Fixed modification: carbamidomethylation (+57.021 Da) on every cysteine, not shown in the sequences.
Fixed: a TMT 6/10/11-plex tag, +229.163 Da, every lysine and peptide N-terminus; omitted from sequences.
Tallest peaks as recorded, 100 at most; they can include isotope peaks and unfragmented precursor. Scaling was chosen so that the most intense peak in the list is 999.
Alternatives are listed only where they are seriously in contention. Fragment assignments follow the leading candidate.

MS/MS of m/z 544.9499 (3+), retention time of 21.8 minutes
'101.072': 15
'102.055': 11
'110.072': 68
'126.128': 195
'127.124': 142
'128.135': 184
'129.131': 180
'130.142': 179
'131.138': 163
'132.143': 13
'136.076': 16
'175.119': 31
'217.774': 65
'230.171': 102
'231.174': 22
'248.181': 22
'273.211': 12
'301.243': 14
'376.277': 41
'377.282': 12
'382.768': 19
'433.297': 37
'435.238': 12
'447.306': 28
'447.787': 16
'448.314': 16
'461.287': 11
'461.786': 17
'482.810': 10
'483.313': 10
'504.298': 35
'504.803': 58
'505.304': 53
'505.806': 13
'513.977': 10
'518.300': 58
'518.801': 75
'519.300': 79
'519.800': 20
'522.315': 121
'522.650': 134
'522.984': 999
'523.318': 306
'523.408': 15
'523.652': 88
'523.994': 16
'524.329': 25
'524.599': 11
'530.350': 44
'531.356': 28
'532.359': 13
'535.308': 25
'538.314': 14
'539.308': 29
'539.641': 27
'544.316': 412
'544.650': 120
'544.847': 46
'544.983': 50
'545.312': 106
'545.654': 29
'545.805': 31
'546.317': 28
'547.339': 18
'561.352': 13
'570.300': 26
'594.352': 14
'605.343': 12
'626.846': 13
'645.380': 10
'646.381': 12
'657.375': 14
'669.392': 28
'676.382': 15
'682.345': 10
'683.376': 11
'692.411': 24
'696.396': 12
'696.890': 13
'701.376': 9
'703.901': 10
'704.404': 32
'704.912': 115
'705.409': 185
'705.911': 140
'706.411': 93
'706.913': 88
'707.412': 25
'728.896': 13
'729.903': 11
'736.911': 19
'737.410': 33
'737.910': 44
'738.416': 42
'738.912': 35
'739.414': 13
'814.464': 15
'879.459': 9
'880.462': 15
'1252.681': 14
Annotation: 126.128 [reporter ion], 128.135 [reporter ion], 129.131 [reporter ion], 130.142 [reporter ion], 131.138 [reporter ion], 127.124 [reporter ion], 230.171 [whole tag], 376.277 [y_1], 433.297 [y_2], 535.308 [b_3], 231.174 [whole tag isotope], 101.072 [immonium Q], 561.352 [y_3], 132.143 [reporter ion isotope], 377.282 [y_1 isotope], 102.055 [immonium E], 682.345 [b_4]
Sequence: FSAM[+15.9949]ESSSQGK
Match confidence: 90%
Mods: oxidation on M4; Matched intensity: 22%; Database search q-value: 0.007; Source protein: Paternally-expressed gene 3 protein (Peg3, A0A8I5Y6D0); Residues: 733-743; Taxon: Rattus norvegicus; Measured neutral mass: 1631.828 Da

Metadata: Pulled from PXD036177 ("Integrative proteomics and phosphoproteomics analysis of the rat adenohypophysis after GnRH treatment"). Sample: Rattus norvegicus. Recorded for this sample: material: adenohypophysis; multiplexed conditions: negative control and GnRH (gonadorelin) treated. Digestion was done with trypsin. Spectra were recorded on Q Exactive HF using HCD fragmentation.